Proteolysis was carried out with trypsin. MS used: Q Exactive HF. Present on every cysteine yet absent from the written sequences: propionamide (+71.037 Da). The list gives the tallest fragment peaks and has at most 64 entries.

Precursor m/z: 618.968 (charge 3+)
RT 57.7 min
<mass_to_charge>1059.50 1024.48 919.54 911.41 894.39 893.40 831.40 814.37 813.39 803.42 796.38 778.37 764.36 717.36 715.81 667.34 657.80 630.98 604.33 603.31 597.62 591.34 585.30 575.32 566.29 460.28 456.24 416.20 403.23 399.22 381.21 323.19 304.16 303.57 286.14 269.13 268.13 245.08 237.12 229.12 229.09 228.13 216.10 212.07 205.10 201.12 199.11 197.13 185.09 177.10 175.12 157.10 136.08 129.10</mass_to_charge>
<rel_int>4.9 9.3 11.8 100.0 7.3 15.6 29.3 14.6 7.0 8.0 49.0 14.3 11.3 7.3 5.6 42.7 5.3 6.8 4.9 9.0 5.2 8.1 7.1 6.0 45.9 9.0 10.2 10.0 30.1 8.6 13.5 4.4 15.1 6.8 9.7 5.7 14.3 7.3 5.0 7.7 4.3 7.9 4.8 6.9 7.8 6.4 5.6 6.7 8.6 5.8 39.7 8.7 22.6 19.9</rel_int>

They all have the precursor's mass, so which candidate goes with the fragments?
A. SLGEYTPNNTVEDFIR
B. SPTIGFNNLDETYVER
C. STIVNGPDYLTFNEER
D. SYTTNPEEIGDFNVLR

B, i.e. SPTIGFNNLDETYVER.

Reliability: near certain, 99%
Assignments:
911.41  y(7)
796.38  y(6)
566.29  y(4)
667.34  y(5)
175.12  y(1)
403.23  y(3)
831.40  b(8)
136.08  Y immonium
893.40  y(7)-H2O
304.16  y(2)
814.37  b(8)-NH3
268.13  b(3)-H2O
778.37  y(6)-H2O
381.21  b(4)-H2O
456.24  b(5)
286.14  b(3)
1024.48  y(8)
603.31  b(6)
157.10  a(2)
399.22  b(4)
185.09  b(2)
228.13  NL internal
205.10  GF internal
229.12  LD internal
245.08  DE internal
894.39  y(7)-NH3
717.36  b(7)
585.30  b(6)-H2O
813.39  b(8)-H2O
201.12  LD-CO internal
575.32  a(6)
177.10  GF-CO internal
199.11  PT internal
1059.50  b(10)
229.09  NN internal